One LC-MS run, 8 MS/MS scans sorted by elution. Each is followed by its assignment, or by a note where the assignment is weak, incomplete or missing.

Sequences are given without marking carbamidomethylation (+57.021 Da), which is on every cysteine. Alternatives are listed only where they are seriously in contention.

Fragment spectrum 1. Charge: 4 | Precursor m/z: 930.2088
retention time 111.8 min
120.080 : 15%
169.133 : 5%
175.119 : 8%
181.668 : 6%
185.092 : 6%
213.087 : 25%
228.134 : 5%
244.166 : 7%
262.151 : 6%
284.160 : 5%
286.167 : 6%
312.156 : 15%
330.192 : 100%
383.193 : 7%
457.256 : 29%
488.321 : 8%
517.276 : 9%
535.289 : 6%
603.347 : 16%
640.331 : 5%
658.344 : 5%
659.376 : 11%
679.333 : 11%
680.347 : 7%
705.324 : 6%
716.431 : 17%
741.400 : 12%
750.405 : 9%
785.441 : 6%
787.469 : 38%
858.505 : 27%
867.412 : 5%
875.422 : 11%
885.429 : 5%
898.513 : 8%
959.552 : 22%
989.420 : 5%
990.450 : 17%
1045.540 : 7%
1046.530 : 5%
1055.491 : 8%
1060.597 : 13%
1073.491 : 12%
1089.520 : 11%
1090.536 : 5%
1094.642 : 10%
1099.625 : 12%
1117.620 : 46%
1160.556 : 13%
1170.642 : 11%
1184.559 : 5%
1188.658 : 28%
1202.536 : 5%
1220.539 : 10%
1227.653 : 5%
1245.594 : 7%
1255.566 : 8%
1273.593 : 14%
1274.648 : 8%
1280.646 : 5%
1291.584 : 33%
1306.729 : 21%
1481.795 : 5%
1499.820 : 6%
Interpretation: DTTTGDTLSDPNQQIVLESM(ox)TFPDPVIEVAIEPK via the M+1 peak
Probability: 60%
Close rivals: something unlisted - 40%
Precursor neutral mass: 3716.806 Da (M+1 peak)
Peak annotations:
120.080 : 15% "immonium F"
169.133 : 5% "?"
175.119 : 8% "?"
181.668 : 6% "?"
185.092 : 6% "?"
213.087 : 25% "?"
228.134 : 5% "?"
244.166 : 7% "y2"
262.151 : 6% "?"
284.160 : 5% "?"
286.167 : 6% "?"
312.156 : 15% "?"
330.192 : 100% "?"
383.193 : 7% "?"
457.256 : 29% "?"
488.321 : 8% "?"
517.276 : 9% "?"
535.289 : 6% "?"
603.347 : 16% "?"
640.331 : 5% "?"
658.344 : 5% "?"
659.376 : 11% "?"
679.333 : 11% "?"
680.347 : 7% "?"
705.324 : 6% "?"
716.431 : 17% "?"
741.400 : 12% "?"
750.405 : 9% "?"
785.441 : 6% "y7"
787.469 : 38% "?"
858.505 : 27% "?"
867.412 : 5% "?"
875.422 : 11% "?"
885.429 : 5% "?"
898.513 : 8% "y8"
959.552 : 22% "?"
989.420 : 5% "b10-H2O"
990.450 : 17% "?"
1045.540 : 7% "?"
1046.530 : 5% "?"
1055.491 : 8% "?"
1060.597 : 13% "?"
1073.491 : 12% "?"
1089.520 : 11% "?"
1090.536 : 5% "?"
1094.642 : 10% "y10"
1099.625 : 12% "?"
1117.620 : 46% "?"
1160.556 : 13% "?"
1170.642 : 11% "?"
1184.559 : 5% "?"
1188.658 : 28% "?"
1202.536 : 5% "?"
1220.539 : 10% "?"
1227.653 : 5% "?"
1245.594 : 7% "?"
1255.566 : 8% "?"
1273.593 : 14% "?"
1274.648 : 8% "?"
1280.646 : 5% "?"
1291.584 : 33% "?"
1306.729 : 21% "y12"
1481.795 : 5% "?"
1499.820 : 6% "?"

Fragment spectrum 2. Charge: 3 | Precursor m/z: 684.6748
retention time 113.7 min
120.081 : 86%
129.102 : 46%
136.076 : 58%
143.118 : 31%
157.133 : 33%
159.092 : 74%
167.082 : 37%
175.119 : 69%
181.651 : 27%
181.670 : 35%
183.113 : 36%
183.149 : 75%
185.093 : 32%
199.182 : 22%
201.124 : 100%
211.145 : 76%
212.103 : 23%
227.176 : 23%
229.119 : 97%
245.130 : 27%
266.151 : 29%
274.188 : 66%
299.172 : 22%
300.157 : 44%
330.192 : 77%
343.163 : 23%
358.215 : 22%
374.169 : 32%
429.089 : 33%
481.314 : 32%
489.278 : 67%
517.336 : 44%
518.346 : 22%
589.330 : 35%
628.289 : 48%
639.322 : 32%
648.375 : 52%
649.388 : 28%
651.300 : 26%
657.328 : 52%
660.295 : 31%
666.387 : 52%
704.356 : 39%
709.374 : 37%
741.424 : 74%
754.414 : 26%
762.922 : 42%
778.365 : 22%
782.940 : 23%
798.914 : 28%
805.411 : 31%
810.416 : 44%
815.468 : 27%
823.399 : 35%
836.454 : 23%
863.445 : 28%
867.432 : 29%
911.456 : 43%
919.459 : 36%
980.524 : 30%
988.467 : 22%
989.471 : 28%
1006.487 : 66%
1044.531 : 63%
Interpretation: VEALFDALWSNTDSIDVR via the M+1 peak
Probability: 99%
Close rivals: n/a
Explained intensity: 33%; Cleavages seen: 9 of 17; Precursor neutral mass: 2051.003 Da (M+1 peak)
Peak annotations:
120.081 : 86% "immonium F"
129.102 : 46% "?"
136.076 : 58% "?"
143.118 : 31% "?"
157.133 : 33% "?"
159.092 : 74% "immonium W"
167.082 : 37% "?"
175.119 : 69% "y1"
181.651 : 27% "?"
181.670 : 35% "?"
183.113 : 36% "?"
183.149 : 75% "?"
185.093 : 32% "?"
199.182 : 22% "?"
201.124 : 100% "a2"
211.145 : 76% "?"
212.103 : 23% "?"
227.176 : 23% "?"
229.119 : 97% "b2"
245.130 : 27% "?"
266.151 : 29% "?"
274.188 : 66% "y2"
299.172 : 22% "?"
300.157 : 44% "b3"
330.192 : 77% "?"
343.163 : 23% "?"
358.215 : 22% "?"
374.169 : 32% "?"
429.089 : 33% "?"
481.314 : 32% "?"
489.278 : 67% "?"
517.336 : 44% "?"
518.346 : 22% "?"
589.330 : 35% "y5"
628.289 : 48% "?"
639.322 : 32% "?"
648.375 : 52% "?"
649.388 : 28% "?"
651.300 : 26% "?"
657.328 : 52% "b6-H2O"
660.295 : 31% "?"
666.387 : 52% "?"
704.356 : 39% "y6"
709.374 : 37% "?"
741.424 : 74% "?"
754.414 : 26% "?"
762.922 : 42% "?"
778.365 : 22% "?"
782.940 : 23% "?"
798.914 : 28% "?"
805.411 : 31% "y7"
810.416 : 44% "?"
815.468 : 27% "?"
823.399 : 35% "?"
836.454 : 23% "?"
863.445 : 28% "?"
867.432 : 29% "y15-H2O^2"
911.456 : 43% "?"
919.459 : 36% "y8"
980.524 : 30% "?"
988.467 : 22% "y9-H2O"
989.471 : 28% "y9-H2O isotope"
1006.487 : 66% "y9"
1044.531 : 63% "?"

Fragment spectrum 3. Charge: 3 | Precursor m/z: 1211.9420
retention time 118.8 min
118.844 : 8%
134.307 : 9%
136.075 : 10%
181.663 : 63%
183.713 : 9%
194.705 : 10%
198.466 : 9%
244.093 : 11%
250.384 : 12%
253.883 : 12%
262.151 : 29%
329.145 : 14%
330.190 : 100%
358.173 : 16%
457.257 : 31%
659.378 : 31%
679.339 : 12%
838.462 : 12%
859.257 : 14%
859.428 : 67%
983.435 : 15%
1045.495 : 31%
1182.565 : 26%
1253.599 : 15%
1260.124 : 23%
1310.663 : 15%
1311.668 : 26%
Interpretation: GSNVAEQLDVTPLGVITEQEWLAHWPTAVNDSR via the M+1 peak
Probability: 90%
Close rivals: n/a
Explained intensity: 37%; Cleavages seen: 8 of 32; Precursor neutral mass: 3632.804 Da (M+1 peak)
Peak annotations:
118.844 : 8% "?"
134.307 : 9% "?"
136.075 : 10% "?"
181.663 : 63% "?"
183.713 : 9% "?"
194.705 : 10% "?"
198.466 : 9% "?"
244.093 : 11% "?"
250.384 : 12% "?"
253.883 : 12% "?"
262.151 : 29% "y2"
329.145 : 14% "internal AEQ"
330.190 : 100% "?"
358.173 : 16% "b4"
457.257 : 31% "?"
659.378 : 31% "?"
679.339 : 12% "?"
838.462 : 12% "?"
859.257 : 14% "?"
859.428 : 67% "y8"
983.435 : 15% "?"
1045.495 : 31% "y9"
1182.565 : 26% "y10"
1253.599 : 15% "y11"
1260.124 : 23% "y22^2"
1310.663 : 15% "y23^2"
1311.668 : 26% "?"

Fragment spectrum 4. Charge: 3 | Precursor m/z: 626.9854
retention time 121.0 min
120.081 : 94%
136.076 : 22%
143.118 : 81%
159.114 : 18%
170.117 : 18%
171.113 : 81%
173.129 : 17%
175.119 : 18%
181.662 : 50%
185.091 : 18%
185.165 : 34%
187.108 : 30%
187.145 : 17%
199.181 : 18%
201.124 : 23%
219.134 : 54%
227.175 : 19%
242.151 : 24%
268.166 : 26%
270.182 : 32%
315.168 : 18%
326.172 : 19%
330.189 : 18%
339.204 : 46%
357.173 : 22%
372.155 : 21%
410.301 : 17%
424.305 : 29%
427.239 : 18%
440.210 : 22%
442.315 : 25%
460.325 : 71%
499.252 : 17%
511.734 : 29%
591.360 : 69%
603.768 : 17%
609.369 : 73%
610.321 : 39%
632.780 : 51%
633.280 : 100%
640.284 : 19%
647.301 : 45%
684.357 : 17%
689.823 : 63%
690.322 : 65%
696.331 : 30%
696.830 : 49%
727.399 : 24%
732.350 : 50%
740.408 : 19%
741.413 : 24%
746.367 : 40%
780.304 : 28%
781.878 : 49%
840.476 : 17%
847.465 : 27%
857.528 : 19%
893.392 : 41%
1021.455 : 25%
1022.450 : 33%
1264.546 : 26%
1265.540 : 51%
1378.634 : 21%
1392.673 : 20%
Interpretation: VAVSVGDVIQAGDLIAVIS + an iron(III) ion in place of three protons (+52.911 Da) (site open)
Probability: 40%
Close rivals: something unlisted - 60%
Precursor neutral mass: 1877.934 Da
Peak annotations:
120.081 : 94% "?"
136.076 : 22% "?"
143.118 : 81% "a2"
159.114 : 18% "?"
170.117 : 18% "?"
171.113 : 81% "b2"
173.129 : 17% "?"
175.119 : 18% "?"
181.662 : 50% "?"
185.091 : 18% "?"
185.165 : 34% "?"
187.108 : 30% "?"
187.145 : 17% "?"
199.181 : 18% "?"
201.124 : 23% "y2-H2O"
219.134 : 54% "y2"
227.175 : 19% "?"
242.151 : 24% "?"
268.166 : 26% "?"
270.182 : 32% "b3"
315.168 : 18% "?"
326.172 : 19% "?"
330.189 : 18% "?"
339.204 : 46% "b4-H2O"
357.173 : 22% "?"
372.155 : 21% "?"
410.301 : 17% "?"
424.305 : 29% "?"
427.239 : 18% "?"
440.210 : 22% "?"
442.315 : 25% "?"
460.325 : 71% "?"
499.252 : 17% "?"
511.734 : 29% "?"
591.360 : 69% "?"
603.768 : 17% "?"
609.369 : 73% "?"
610.321 : 39% "?"
632.780 : 51% "?"
633.280 : 100% "?"
640.284 : 19% "?"
647.301 : 45% "?"
684.357 : 17% "?"
689.823 : 63% "?"
690.322 : 65% "?"
696.331 : 30% "?"
696.830 : 49% "?"
727.399 : 24% "?"
732.350 : 50% "?"
740.408 : 19% "?"
741.413 : 24% "?"
746.367 : 40% "?"
780.304 : 28% "b8"
781.878 : 49% "?"
840.476 : 17% "y9-H2O"
847.465 : 27% "?"
857.528 : 19% "?"
893.392 : 41% "b9"
1021.455 : 25% "b10"
1022.450 : 33% "?"
1264.546 : 26% "b13"
1265.540 : 51% "?"
1378.634 : 21% "?"
1392.673 : 20% "?"

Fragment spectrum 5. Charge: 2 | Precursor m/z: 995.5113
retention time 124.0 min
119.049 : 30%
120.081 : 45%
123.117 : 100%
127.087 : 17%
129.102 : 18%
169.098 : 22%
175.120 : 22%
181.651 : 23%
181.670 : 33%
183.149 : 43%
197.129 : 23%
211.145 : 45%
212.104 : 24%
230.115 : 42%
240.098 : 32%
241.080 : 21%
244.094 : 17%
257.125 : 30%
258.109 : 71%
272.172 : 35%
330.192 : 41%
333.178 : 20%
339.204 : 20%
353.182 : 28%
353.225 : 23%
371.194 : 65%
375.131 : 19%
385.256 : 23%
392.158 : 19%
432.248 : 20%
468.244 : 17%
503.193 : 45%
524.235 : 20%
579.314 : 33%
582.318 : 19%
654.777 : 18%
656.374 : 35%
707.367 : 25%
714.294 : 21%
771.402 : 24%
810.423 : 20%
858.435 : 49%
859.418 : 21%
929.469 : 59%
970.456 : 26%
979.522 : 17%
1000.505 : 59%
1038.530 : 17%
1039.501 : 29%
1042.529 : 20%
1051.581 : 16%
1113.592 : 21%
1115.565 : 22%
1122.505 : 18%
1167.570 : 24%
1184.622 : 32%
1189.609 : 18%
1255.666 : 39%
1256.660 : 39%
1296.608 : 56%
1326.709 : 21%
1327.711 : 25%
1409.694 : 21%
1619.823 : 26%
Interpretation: QELPLIEEW(diox)LQFVGEK
Probability: 90%
Close rivals: n/a
Explained intensity: 35%; Cleavages seen: 11 of 15; Precursor neutral mass: 1989.008 Da
Peak annotations:
119.049 : 30% "?"
120.081 : 45% "immonium F"
123.117 : 100% "?"
127.087 : 17% "?"
129.102 : 18% "y1-H2O"
169.098 : 22% "?"
175.120 : 22% "?"
181.651 : 23% "?"
181.670 : 33% "?"
183.149 : 43% "?"
197.129 : 23% "?"
211.145 : 45% "?"
212.104 : 24% "?"
230.115 : 42% "a2"
240.098 : 32% "b2-H2O"
241.080 : 21% "b2-NH3"
244.094 : 17% "?"
257.125 : 30% "?"
258.109 : 71% "b2"
272.172 : 35% "?"
330.192 : 41% "?"
333.178 : 20% "y3"
339.204 : 20% "?"
353.182 : 28% "b3-H2O"
353.225 : 23% "?"
371.194 : 65% "b3"
375.131 : 19% "?"
385.256 : 23% "?"
392.158 : 19% "?"
432.248 : 20% "y4"
468.244 : 17% "b4"
503.193 : 45% "?"
524.235 : 20% "?"
579.314 : 33% "y5"
582.318 : 19% "internal PLIEE"
654.777 : 18% "?"
656.374 : 35% "?"
707.367 : 25% "y6"
714.294 : 21% "?"
771.402 : 24% "?"
810.423 : 20% "y13^2"
858.435 : 49% "y14-NH3^2"
859.418 : 21% "?"
929.469 : 59% "?"
970.456 : 26% "?"
979.522 : 17% "?"
1000.505 : 59% "?"
1038.530 : 17% "y8"
1039.501 : 29% "?"
1042.529 : 20% "?"
1051.581 : 16% "?"
1113.592 : 21% "?"
1115.565 : 22% "?"
1122.505 : 18% "?"
1167.570 : 24% "y9"
1184.622 : 32% "?"
1189.609 : 18% "?"
1255.666 : 39% "?"
1256.660 : 39% "?"
1296.608 : 56% "y10"
1326.709 : 21% "?"
1327.711 : 25% "?"
1409.694 : 21% "y11"
1619.823 : 26% "y13"

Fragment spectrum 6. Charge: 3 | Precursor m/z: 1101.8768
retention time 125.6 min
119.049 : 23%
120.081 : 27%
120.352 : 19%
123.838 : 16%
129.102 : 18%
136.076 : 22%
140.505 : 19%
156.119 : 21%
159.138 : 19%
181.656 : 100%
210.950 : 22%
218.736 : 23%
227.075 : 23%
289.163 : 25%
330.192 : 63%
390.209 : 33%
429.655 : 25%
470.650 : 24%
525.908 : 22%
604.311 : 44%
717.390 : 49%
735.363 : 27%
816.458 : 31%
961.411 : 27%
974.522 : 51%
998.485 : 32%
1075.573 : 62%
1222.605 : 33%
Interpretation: AGEPSEVASVAVFLASDLSSYM(ox)TGTVLDVTGGR via the M+1 peak
Probability: 90%
Close rivals: n/a
Explained intensity: 45%; Cleavages seen: 9 of 32; Precursor neutral mass: 3302.609 Da (M+1 peak)
Peak annotations:
119.049 : 23% "?"
120.081 : 27% "immonium F"
120.352 : 19% "?"
123.838 : 16% "?"
129.102 : 18% "?"
136.076 : 22% "immonium Y"
140.505 : 19% "?"
156.119 : 21% "?"
159.138 : 19% "?"
181.656 : 100% "?"
210.950 : 22% "?"
218.736 : 23% "?"
227.075 : 23% "?"
289.163 : 25% "y3"
330.192 : 63% "?"
390.209 : 33% "y4"
429.655 : 25% "?"
470.650 : 24% "?"
525.908 : 22% "?"
604.311 : 44% "y6"
717.390 : 49% "y7"
735.363 : 27% "?"
816.458 : 31% "y8"
961.411 : 27% "?"
974.522 : 51% "y10"
998.485 : 32% "b11"
1075.573 : 62% "y11"
1222.605 : 33% "y12"

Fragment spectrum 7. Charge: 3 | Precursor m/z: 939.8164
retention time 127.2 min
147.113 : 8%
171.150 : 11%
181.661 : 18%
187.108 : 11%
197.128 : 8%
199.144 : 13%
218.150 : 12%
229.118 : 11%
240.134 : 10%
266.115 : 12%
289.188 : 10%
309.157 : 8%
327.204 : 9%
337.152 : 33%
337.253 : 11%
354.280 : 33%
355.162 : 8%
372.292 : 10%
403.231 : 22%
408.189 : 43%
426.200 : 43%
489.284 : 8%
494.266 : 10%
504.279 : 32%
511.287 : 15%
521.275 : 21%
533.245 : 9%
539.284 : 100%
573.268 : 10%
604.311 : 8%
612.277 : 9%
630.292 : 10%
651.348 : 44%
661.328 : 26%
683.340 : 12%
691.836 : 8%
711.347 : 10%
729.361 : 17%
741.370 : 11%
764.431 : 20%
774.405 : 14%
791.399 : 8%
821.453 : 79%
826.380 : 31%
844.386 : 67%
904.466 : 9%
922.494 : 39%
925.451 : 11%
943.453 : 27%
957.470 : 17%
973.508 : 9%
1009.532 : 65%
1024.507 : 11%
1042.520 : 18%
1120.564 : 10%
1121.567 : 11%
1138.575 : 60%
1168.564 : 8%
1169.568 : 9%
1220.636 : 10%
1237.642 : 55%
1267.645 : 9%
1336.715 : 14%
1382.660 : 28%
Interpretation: EGPAALPW(kyn)GDLGVDVVVESTGLFTNAAK
Probability: 80%
Close rivals: something unlisted - 20%
Precursor neutral mass: 2816.427 Da
Peak annotations:
147.113 : 8% "y1"
171.150 : 11% "internal VV-CO"
181.661 : 18% "?"
187.108 : 11% "?"
197.128 : 8% "?"
199.144 : 13% "internal VV"
218.150 : 12% "y2"
229.118 : 11% "internal DL"
240.134 : 10% "internal PAA"
266.115 : 12% "b3-H2O"
289.188 : 10% "y3"
309.157 : 8% "?"
327.204 : 9% "?"
337.152 : 33% "b4-H2O"
337.253 : 11% "?"
354.280 : 33% "?"
355.162 : 8% "b4"
372.292 : 10% "?"
403.231 : 22% "y4"
408.189 : 43% "b5-H2O"
426.200 : 43% "b5"
489.284 : 8% "?"
494.266 : 10% "?"
504.279 : 32% "y5"
511.287 : 15% "a6"
521.275 : 21% "b6-H2O"
533.245 : 9% "?"
539.284 : 100% "b6"
573.268 : 10% "internal PW(kyn)GDL"
604.311 : 8% "?"
612.277 : 9% "?"
630.292 : 10% "internal PW(kyn)GDLG"
651.348 : 44% "y6"
661.328 : 26% "?"
683.340 : 12% "?"
691.836 : 8% "?"
711.347 : 10% "?"
729.361 : 17% "?"
741.370 : 11% "?"
764.431 : 20% "y7"
774.405 : 14% "?"
791.399 : 8% "?"
821.453 : 79% "y8"
826.380 : 31% "?"
844.386 : 67% "?"
904.466 : 9% "?"
922.494 : 39% "y9"
925.451 : 11% "?"
943.453 : 27% "?"
957.470 : 17% "?"
973.508 : 9% "?"
1009.532 : 65% "y10"
1024.507 : 11% "?"
1042.520 : 18% "?"
1120.564 : 10% "y11-H2O"
1121.567 : 11% "y11-H2O isotope"
1138.575 : 60% "y11"
1168.564 : 8% "b12"
1169.568 : 9% "b12 isotope"
1220.636 : 10% "?"
1237.642 : 55% "y12"
1267.645 : 9% "b13"
1336.715 : 14% "y13"
1382.660 : 28% "b14"

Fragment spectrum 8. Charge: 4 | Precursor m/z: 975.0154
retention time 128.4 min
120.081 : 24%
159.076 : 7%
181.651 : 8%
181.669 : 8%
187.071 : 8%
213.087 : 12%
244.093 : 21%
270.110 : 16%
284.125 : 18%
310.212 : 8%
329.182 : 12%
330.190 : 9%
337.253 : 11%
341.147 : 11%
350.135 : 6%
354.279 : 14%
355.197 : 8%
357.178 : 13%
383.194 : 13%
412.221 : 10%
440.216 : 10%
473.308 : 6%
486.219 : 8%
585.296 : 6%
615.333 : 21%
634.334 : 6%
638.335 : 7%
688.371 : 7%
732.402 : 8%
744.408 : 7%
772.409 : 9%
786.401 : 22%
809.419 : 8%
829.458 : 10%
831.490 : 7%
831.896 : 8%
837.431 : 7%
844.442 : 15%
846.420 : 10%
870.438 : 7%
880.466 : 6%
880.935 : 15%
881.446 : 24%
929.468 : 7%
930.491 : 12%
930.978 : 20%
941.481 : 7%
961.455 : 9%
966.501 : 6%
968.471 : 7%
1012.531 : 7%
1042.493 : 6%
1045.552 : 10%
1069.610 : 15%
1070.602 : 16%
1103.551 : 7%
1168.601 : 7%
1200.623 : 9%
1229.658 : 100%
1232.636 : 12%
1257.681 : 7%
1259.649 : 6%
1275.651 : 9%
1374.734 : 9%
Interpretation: DAGIEPLVIASHVDEDVVIAALGPDAVPSDVVCVLAAAK via the M+1 peak
Probability: 90%
Close rivals: n/a
Explained intensity: 43%; Cleavages seen: 11 of 38; Precursor neutral mass: 3896.032 Da (M+1 peak)
Peak annotations:
120.081 : 24% "?"
159.076 : 7% "a2"
181.651 : 8% "?"
181.669 : 8% "?"
187.071 : 8% "b2"
213.087 : 12% "?"
244.093 : 21% "b3"
270.110 : 16% "internal GPD"
284.125 : 18% "internal PDA"
310.212 : 8% "internal PLV"
329.182 : 12% "a4"
330.190 : 9% "?"
337.253 : 11% "?"
341.147 : 11% "internal GPDA"
350.135 : 6% "?"
354.279 : 14% "?"
355.197 : 8% "internal AVPS"
357.178 : 13% "b4"
383.194 : 13% "internal LGPD"
412.221 : 10% "?"
440.216 : 10% "?"
473.308 : 6% "y5"
486.219 : 8% "b5"
585.296 : 6% "?"
615.333 : 21% "y12^2"
634.334 : 6% "?"
638.335 : 7% "?"
688.371 : 7% "?"
732.402 : 8% "y7"
744.408 : 7% "?"
772.409 : 9% "?"
786.401 : 22% "?"
809.419 : 8% "?"
829.458 : 10% "?"
831.490 : 7% "y8"
831.896 : 8% "?"
837.431 : 7% "?"
844.442 : 15% "?"
846.420 : 10% "?"
870.438 : 7% "?"
880.466 : 6% "?"
880.935 : 15% "b17^2"
881.446 : 24% "?"
929.468 : 7% "?"
930.491 : 12% "b18^2"
930.978 : 20% "?"
941.481 : 7% "?"
961.455 : 9% "?"
966.501 : 6% "?"
968.471 : 7% "?"
1012.531 : 7% "?"
1042.493 : 6% "?"
1045.552 : 10% "y10"
1069.610 : 15% "?"
1070.602 : 16% "?"
1103.551 : 7% "?"
1168.601 : 7% "?"
1200.623 : 9% "?"
1229.658 : 100% "y12"
1232.636 : 12% "?"
1257.681 : 7% "?"
1259.649 : 6% "?"
1275.651 : 9% "b26-H2O^2"
1374.734 : 9% "?"

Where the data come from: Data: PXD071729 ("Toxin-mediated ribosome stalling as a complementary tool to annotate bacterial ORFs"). Sampled organism(s): Mycobacterium tuberculosis H37Rv. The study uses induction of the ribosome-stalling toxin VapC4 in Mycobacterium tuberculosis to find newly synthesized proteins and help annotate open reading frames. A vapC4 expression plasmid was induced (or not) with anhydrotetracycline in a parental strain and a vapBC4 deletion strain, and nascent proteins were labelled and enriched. Digestion protease: trypsin. Mass spectrometer: Orbitrap Eclipse.